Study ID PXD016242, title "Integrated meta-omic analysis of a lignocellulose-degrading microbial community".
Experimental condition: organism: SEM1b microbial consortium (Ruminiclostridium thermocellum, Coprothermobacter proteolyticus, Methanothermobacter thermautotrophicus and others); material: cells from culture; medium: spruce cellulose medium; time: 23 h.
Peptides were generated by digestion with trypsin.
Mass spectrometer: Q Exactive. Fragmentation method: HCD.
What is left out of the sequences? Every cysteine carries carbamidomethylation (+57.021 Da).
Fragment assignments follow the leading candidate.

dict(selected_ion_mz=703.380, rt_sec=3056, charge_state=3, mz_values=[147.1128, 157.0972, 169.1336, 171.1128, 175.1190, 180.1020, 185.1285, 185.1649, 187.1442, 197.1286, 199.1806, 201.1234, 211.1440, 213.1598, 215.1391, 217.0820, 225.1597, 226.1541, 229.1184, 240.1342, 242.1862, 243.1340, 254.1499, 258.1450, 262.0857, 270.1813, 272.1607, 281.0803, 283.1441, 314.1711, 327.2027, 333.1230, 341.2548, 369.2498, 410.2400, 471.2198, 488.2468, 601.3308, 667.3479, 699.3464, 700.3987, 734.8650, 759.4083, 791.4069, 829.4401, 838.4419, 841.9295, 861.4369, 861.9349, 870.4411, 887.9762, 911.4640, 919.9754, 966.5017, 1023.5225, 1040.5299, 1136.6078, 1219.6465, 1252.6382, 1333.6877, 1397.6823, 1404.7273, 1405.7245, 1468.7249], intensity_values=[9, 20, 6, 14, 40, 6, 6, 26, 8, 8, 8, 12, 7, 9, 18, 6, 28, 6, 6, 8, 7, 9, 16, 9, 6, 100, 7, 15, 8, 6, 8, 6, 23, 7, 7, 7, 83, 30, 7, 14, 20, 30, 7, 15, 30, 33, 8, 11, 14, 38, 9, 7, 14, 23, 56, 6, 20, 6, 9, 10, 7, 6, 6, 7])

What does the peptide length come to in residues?
It has 20 residues.

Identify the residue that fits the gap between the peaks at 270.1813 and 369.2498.
For a gap of 99.0685, the match is valine (V), with residue mass 99.0684.

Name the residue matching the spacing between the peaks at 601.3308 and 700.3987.
The observed gap, 99.0679, agrees with the residue mass of valine (V), 99.0684.

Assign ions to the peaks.
b2: 157.10
int. GL: 171.11
y1: 175.12
int. IA: 185.13
int. LV-CO: 185.16
int. TI-CO: 187.14
int. TI-H2O: 197.13
int. EV-CO: 201.12
int. LP: 211.14
int. LV: 213.16
int. TI: 215.14
int. TD: 217.08
int. EV: 229.12
int. VGT-H2O: 240.13
a3: 242.19
int. GTI-H2O: 254.15
int. VGT: 258.15
int. NM[+15.9949]: 262.09
b3: 270.18
int. GTI: 272.16
int. GLVG: 327.20
int. ANM[+15.9949]: 333.12
a4: 341.25
b4: 369.25
y4-NH3: 471.22
y4: 488.25
y5: 601.33
y12-CH4SO^2: 667.35
y12^2: 699.35
y6: 700.40
y13^2: 734.87
y14-CH4SO^2: 759.41
y14^2: 791.41
y7: 829.44
y16-CH4SO^2: 838.44
y15^2: 841.93
y16-H2O^2: 861.44
y16-NH3^2: 861.93
y16^2: 870.44
y17-CH4SO^2: 887.98
y17-NH3^2: 911.46
y17^2: 919.98
y8: 966.50
y9: 1023.52
y10: 1136.61
y11-CH4SO: 1219.65
y12-CH4SO: 1333.69
y12: 1397.68
y13-CH4SO: 1404.73
y13-CH4SO isotope: 1405.72
y13: 1468.72

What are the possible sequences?
VGLVGTIANM[+15.9949]IGHEVLPTDR, 0.99